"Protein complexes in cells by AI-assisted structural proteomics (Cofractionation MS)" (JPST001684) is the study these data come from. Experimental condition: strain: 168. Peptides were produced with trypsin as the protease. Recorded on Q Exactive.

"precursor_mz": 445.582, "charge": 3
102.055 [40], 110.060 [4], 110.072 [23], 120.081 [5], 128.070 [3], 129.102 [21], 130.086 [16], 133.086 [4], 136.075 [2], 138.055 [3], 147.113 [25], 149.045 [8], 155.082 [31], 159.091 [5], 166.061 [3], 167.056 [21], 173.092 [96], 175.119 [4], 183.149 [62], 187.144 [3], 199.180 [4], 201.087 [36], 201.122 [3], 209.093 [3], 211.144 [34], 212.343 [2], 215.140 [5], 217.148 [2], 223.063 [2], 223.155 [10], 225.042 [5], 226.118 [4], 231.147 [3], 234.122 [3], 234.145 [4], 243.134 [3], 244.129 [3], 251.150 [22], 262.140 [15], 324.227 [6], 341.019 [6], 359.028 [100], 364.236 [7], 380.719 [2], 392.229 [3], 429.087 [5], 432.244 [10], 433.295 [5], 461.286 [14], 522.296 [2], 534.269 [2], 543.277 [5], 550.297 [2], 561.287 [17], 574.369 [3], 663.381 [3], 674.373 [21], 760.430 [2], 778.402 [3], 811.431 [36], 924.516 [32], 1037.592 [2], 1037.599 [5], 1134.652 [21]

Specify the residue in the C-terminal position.
Lysine, K.

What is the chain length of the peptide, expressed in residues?
It contains 12 residues.

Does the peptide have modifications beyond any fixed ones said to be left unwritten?
No reportable modification.

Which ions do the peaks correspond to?
  147.113 y1 +K
  262.140 y2 +D
  432.244 y4 +GL
  561.287 y5 +E
  674.373 y6 +I
  811.431 y7 +H
  924.516 y8 +L
  1037.599 y9 +I
  1134.652 y10 +P
  201.087 b2 +AE
  129.102 y1-H2O
  130.086 y1-NH3
  244.129 y2-H2O
  543.277 y5-H2O
  173.092 a2
  183.149 internal-PI-CO
  211.144 internal-PI
  215.140 internal-IE-CO
  223.155 internal-LH-CO
  243.134 internal-IE
  251.150 internal-LH
  324.227 internal-PIL
  364.236 internal-ILH
  461.286 internal-PILH
  574.369 internal-PILHI
  102.055 imm. E
  110.072 imm. H

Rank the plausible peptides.
1) AEPILHIEGLDK (near certain, 99%)

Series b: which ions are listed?
b2.

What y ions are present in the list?
y1, y2, y4, y5, y6, y7, y8, y9 and y10.

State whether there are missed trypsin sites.
None present.

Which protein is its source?
Uncharacterized ABC transporter ATP-binding protein YdbJ (ydbJ, P96605), residues 2 to 13.